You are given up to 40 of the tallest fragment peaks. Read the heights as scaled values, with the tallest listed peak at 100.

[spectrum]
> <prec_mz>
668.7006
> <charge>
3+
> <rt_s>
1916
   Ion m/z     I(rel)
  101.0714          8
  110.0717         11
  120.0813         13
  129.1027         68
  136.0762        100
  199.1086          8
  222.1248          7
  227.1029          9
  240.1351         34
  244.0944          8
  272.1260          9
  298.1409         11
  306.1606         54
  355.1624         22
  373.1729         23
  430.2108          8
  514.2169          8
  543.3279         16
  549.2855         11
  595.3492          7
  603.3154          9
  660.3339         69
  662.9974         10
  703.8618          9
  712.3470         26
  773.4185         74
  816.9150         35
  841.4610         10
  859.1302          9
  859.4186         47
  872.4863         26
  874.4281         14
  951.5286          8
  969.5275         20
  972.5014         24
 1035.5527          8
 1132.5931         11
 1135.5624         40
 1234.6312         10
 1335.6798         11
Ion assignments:
- y5+, 603.32
- y6+, 660.33
- y7+, 773.42
- y8+, 872.49
- y9+, 1035.55
- b8+, 969.53
- b9+, 1132.59
- y1-H2O+, 129.10
- b5-H2O+, 595.35
- Imm-Q, 101.07
- Imm-Y, 136.08
Peptide candidates:
1. EIKEILDQYVIGQEQAK (fairly confident, 90%)
PTMs: none | Backbone bonds with an ion: 5 of 16 | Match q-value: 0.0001 | Order taken from the database: E1-Q8, Q13-K17
Likely co-fragmented peptide: EKDPEATVYIFYKDMR, charge 3, m/z 669.00; its peaks: y2+ 306.16, b3+ 373.17, y4+ 549.29, y5+ 712.35, y6+ 859.42, y7+ 972.50, y8+ 1135.56, y9+ 1234.63, y10+ 1335.68

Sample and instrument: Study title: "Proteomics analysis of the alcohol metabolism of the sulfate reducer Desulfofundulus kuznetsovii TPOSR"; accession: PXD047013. Source species: Desulfofundulus sp. TPOSR. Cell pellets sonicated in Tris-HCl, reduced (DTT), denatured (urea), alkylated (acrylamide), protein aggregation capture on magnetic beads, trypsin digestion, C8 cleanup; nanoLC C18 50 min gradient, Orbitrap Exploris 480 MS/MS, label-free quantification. Sample details: strain: TPOSR (DSM 110707); genome: GCF_011393055.1; material: cells; treatment: lactate (20 mM) as electron donor; time: mid-exponential phase. Proteolytic enzyme: trypsin. Acquired on Orbitrap Exploris 480 with HCD.